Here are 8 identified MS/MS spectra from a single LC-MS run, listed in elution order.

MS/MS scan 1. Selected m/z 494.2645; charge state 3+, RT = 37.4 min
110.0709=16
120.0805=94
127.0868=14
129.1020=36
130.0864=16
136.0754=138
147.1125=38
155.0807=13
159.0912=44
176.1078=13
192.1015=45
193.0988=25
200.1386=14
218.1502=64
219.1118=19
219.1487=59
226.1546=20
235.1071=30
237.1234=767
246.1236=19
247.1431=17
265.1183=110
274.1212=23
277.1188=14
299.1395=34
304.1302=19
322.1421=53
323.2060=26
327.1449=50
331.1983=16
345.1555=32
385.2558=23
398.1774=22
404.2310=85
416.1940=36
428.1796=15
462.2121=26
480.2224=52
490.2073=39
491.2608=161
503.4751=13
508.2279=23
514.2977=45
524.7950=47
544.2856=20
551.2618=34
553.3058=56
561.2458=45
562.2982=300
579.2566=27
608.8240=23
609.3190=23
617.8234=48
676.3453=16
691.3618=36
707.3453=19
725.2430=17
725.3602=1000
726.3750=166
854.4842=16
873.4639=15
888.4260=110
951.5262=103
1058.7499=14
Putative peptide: VFEGPPKPDEPLR (prob. 99%)
Residues whose order the peaks leave open: P8-D9, P11-R13
Annotated peaks: imm. F 120.0805, a2 219.1487, b2 247.1431, y3 385.2558, y4 514.2977, y9++ 524.7950, y10++ 553.3058, y11-H2O++ 608.8240, y11-NH3++ 609.3190, y11++ 617.8234, y12++ 691.3618, y6 726.3750, y7 854.4842, y8 951.5262

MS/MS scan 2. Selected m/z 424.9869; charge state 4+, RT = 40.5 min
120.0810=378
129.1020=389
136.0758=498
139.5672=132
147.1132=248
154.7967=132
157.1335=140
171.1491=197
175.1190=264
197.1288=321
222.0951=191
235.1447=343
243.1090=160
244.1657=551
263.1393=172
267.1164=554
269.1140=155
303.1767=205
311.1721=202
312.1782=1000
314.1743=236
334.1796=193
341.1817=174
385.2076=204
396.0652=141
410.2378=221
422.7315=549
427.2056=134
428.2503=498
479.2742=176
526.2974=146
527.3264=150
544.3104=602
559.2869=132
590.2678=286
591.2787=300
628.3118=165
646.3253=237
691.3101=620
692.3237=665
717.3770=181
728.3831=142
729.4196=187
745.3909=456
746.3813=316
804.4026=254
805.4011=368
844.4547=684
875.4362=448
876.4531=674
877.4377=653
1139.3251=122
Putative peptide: VVDALGNAIDGKGPVGSK (prob. 90%)
Residues whose order the peaks leave open: V1-D3, L5-A8, G11-K12, G13-S17
Annotated peaks: y1-H2O 129.1020, y1 147.1132, a2 171.1491, y5-H2O++ 235.1447, int(GNA) 243.1090, int(GPVG) 311.1721, b3 314.1743, int(PVGS) 341.1817, b4 385.2076, y9++ 422.7315, y10++ 479.2742, y6-H2O 526.2974, y6 544.3104, y8 729.4196, y9 844.4547

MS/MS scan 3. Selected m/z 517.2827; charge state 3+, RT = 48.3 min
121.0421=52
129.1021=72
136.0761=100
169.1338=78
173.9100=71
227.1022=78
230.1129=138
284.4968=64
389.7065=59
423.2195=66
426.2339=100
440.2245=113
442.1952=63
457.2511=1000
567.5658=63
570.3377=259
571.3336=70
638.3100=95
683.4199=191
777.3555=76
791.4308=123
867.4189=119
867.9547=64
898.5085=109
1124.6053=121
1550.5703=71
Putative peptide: TQPVPESQLLPGQR (prob. 90%)
Organism: Rattus norvegicus | Residues whose order the peaks leave open: T1-Q2, P3-V4, P5-E6, S7-Q8, P11-R14
Annotated peaks: int(PE) 227.1022, b2 230.1129, b4 426.2339, y4-NH3 440.2245, int(PESQ) 442.1952, y4 457.2511, y5 570.3377, int(PVPESQ) 638.3100, y6 683.4199, b8 867.4189, y8 898.5085, y10 1124.6053

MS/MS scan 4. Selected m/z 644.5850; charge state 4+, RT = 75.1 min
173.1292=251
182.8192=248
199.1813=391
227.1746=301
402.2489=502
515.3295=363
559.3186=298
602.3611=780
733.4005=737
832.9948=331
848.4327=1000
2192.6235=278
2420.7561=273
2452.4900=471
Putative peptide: LLISLSQGNRDESTNVDMSLVQR (prob. 90%)
Residues whose order the peaks leave open: I3-V16, V21-R23
Annotated peaks: a2 199.1813, b2 227.1746, y3 402.2489, y4 515.3295, y5 602.3611, y6 733.4005, y7 848.4327

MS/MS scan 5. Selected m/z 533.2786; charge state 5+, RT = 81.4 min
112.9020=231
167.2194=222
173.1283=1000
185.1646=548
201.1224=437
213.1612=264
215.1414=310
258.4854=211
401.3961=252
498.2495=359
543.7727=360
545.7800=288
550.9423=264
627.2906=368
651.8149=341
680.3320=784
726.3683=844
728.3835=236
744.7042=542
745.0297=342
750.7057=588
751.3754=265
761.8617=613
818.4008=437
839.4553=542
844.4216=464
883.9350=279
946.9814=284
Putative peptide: SLVIELDKELYGPDNHLVEWHR (prob. 99%)
Organism: Rattus norvegicus | Residues whose order the peaks leave open: S1-L2, V3-I4, E5-D7, K8-E9, P13-D14, N15-H16, W20-R22
Annotated peaks: a2 173.1283, int(LV-CO) 185.1646, b2 201.1224, int(LV) 213.1612, y3 498.2495, y8++ 545.7800, y4 627.2906, y10++ 651.8149, y11++ 680.3320, y5 726.3683, y18+++ 750.7057, y12++ 761.8617, y13++ 818.4008, y6 839.4553, y15++ 946.9814

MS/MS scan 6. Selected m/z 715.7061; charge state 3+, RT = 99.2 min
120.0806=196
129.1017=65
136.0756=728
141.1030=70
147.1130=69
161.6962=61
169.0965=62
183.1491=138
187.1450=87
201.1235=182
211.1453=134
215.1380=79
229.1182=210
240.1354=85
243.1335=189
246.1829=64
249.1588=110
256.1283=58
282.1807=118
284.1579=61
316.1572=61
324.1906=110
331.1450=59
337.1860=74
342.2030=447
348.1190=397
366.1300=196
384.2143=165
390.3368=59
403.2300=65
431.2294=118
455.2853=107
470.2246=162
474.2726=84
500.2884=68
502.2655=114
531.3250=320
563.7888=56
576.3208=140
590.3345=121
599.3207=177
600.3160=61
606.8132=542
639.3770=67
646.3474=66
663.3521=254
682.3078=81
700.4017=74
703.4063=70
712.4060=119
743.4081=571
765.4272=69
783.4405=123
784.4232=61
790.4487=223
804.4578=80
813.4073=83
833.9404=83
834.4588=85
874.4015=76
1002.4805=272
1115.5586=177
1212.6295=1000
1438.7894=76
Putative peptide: DSYIEVLLPLGSDPDLRDK (prob. 99%)
Organism: Rattus norvegicus | Residues whose order the peaks leave open: D1-Y3, E5-V6, G11-D13, L16-D18
Annotated peaks: y1-H2O 129.1017, imm. Y 136.0756, y1 147.1130, int(LP-CO) 183.1491, int(EV-CO) 201.1235, int(LP) 211.1453, int(IE-CO) 215.1380, int(EV) 229.1182, int(IE) 243.1335, int(IEV-H2O) 324.1906, int(IEV) 342.2030, b3-H2O 348.1190, b3 366.1300, int(IEVL) 455.2853, int(PLGSD) 470.2246, y4 531.3250, y11++ 606.8132, y5 646.3474, y12++ 663.3521, y6 743.4081, y15++ 833.9404, y9 1002.4805, y10 1115.5586, y11 1212.6295, y13 1438.7894

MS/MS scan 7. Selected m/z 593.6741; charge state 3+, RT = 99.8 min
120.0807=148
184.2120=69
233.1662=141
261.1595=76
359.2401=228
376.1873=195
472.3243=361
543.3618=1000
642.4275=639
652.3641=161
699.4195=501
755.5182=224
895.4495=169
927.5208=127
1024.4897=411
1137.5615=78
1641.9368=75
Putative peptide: LPIVNDQDELVAIIAR (prob. 90%)
Organism: Rattus norvegicus | Residues whose order the peaks leave open: L1-D6, Q7-D8, I14-R16
Annotated peaks: y3 359.2401, y4 472.3243, y5 543.3618, y6 642.4275, b6 652.3641, y7 755.5182, b8 895.4495, b9 1024.4897, b10 1137.5615

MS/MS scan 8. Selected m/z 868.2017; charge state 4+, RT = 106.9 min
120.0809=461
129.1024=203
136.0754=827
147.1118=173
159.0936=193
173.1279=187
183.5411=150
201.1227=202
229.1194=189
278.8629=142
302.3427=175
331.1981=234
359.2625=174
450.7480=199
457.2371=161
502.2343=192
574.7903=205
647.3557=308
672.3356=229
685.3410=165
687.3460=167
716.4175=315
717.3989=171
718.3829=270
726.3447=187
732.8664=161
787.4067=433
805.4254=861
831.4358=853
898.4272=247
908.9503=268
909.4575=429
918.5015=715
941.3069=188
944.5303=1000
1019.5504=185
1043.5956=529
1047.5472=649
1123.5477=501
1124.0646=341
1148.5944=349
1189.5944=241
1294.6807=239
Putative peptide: DRVYLASLETLDNGKPFQESYVLDLDEVIK (prob. 90%)
Organism: Rattus norvegicus | Residues whose order the peaks leave open: D1-L5, L11-Y21, L25-E27, V28-I29
Annotated peaks: imm. F 120.0809, y1-H2O 129.1024, imm. Y 136.0754, y1 147.1118, int(SL-CO) 173.1279, int(SL) 201.1227, int(LD) 229.1194, y3 359.2625, b8-H2O++ 450.7480, b10++ 574.7903, b5 647.3557, y6 716.4175, b6 718.3829, b7-H2O 787.4067, b7 805.4254, y7 831.4358, b8 918.5015, y8 944.5303, a9 1019.5504, y9 1043.5956, b9 1047.5472, b20-H2O++ 1123.5477, b20-NH3++ 1124.0646, b10 1148.5944

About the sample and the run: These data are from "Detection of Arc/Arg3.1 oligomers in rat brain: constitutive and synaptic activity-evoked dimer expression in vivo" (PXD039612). The sample material stems from Rattus norvegicus. The peptides come from proteins digested with trypsin. How were the spectra acquired? On Orbitrap Exploris 480, using HCD.